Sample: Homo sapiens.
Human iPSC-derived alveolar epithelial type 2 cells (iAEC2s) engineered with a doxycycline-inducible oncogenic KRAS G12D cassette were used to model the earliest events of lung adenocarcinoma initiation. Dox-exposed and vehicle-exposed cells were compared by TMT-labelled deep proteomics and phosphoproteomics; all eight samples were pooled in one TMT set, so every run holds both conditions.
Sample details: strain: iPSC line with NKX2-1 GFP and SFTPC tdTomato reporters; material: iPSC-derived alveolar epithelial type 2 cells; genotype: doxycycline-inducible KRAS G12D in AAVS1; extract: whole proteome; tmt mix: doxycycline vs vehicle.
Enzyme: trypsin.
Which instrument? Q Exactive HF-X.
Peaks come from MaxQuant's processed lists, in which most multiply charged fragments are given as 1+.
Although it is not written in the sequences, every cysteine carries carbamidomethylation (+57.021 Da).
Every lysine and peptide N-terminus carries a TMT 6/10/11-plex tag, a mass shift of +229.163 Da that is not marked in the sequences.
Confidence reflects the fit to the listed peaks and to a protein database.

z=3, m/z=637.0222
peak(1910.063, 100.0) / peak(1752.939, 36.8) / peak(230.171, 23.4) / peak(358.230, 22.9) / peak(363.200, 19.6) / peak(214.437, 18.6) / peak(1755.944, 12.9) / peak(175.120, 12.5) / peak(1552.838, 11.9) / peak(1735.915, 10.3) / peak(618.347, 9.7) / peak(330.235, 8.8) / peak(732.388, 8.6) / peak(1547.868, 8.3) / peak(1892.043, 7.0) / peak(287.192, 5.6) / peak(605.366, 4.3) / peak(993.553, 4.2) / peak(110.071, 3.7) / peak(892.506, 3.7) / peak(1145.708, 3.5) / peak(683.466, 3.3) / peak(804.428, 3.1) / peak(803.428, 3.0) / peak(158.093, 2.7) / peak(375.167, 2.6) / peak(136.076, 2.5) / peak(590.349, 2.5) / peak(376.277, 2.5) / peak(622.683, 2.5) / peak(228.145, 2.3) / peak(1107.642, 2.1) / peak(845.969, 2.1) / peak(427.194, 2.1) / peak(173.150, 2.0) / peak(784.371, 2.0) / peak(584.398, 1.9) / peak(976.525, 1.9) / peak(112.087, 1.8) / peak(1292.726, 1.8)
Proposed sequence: GAPYNALTGKDSTR
Confidence: firm, 99%
Mods: only the fixed ones
Monoisotopic mass: 1908.0471 Da
Cleavages seen: 9 of 13
Protein match: Neudesin (NENF, Q9UMX5)
Protein's organism: Homo sapiens
Observed mass: 1908.045 Da
Fragment matches: 112.087 = imm. R-NH3 | 136.076 = imm. Y | 158.093 = y1-NH3+ | 175.120 = y1+ | 230.171 = tag ion | 287.192 = b1+ | 330.235 = a2+ | 358.230 = b2+ | 363.200 = y3+ | 375.167 = int. PYN | 590.349 = a4+ | 618.347 = b4+ | 732.388 = b5+ | 803.428 = b6+ | 804.428 = b6+ M+1 | 892.506 = y6+ | 976.525 = y7-NH3+ | 993.553 = y7+